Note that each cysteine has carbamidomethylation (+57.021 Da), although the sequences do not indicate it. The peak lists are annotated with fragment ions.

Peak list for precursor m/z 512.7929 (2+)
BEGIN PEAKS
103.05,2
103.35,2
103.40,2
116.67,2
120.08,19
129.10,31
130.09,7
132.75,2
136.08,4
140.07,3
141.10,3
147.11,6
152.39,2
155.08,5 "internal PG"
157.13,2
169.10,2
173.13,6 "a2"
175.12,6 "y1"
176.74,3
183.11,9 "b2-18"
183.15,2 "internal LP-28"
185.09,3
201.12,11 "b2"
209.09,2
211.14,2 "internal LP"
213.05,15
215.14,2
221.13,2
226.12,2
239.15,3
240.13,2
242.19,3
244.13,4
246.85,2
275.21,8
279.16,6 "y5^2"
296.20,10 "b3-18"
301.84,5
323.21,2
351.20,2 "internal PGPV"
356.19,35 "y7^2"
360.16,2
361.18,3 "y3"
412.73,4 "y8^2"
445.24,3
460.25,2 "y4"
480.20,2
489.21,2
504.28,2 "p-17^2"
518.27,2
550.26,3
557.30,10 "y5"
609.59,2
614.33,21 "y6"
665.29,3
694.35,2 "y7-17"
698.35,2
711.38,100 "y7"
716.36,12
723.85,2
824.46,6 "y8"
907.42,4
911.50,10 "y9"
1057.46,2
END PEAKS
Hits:
* ISLPGPVGER (99%)
Modified residues: none | Bond coverage: 8 of 9 | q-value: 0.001 | Species: Stylophora pistillata | Residues whose order the peaks leave open: G8-E9

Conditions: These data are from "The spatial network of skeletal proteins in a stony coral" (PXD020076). Source organism: Stylophora pistillata. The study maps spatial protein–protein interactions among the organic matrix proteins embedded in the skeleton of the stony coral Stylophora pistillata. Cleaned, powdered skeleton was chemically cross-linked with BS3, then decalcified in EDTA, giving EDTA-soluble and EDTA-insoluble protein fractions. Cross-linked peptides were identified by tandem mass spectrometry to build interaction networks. Digestion of the proteins employed trypsin. Instrument for these spectra: Q Exactive HF.